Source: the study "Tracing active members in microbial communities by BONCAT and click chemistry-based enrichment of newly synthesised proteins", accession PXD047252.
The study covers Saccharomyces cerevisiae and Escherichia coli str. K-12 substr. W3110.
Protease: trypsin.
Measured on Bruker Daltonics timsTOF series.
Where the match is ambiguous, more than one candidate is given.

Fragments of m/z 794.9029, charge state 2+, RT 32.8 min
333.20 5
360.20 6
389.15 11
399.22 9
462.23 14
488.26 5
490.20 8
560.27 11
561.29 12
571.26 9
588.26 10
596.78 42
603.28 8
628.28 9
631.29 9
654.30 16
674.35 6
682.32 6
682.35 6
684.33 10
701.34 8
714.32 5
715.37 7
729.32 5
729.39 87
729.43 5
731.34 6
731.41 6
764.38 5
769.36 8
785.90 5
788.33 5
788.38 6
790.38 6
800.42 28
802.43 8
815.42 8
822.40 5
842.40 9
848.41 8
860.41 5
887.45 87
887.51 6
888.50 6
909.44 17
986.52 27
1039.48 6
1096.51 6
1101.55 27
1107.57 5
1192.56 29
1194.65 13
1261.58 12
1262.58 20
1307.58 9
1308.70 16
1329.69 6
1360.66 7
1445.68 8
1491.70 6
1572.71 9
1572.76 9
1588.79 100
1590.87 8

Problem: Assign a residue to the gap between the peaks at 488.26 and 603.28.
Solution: The gap is 115.02, which matches aspartate (D), residue mass 115.03.

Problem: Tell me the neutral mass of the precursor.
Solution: M = (m/z − 1.00728) × 2 = 1587.791 Da.

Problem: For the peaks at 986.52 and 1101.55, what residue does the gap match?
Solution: A residue mass of 115.03, that of aspartate (D), matches the observed gap of 115.03.

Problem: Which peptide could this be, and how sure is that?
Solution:
1) LTLC[Carbamidomethyl]DVSAPAVEASR - 0.99

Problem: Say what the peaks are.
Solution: precursor = 1588.79, y9 = 887.45, y7 = 729.39, y8 = 800.42, y11 = 1101.55, y10 = 986.52, y4 = 462.23, y12 = 1261.58, y5 = 561.29, internal-LC[Carbamidomethyl]D = 389.15, b8-H2O = 842.40, y12^2 = 631.29, b5 = 603.28, internal-TLC[Carbamidomethyl]D = 490.20, b8 = 860.41, b4 = 488.26, precursor-H2O^2 = 785.90
Further peaks fit a co-eluting peptide: GLIDPGESVYEAANR, 2+, precursor 795.89. Ions: y3 = 360.20, b4 = 399.22, y7 = 822.40, y8 = 909.44, y11 = 1192.56, y12 = 1307.58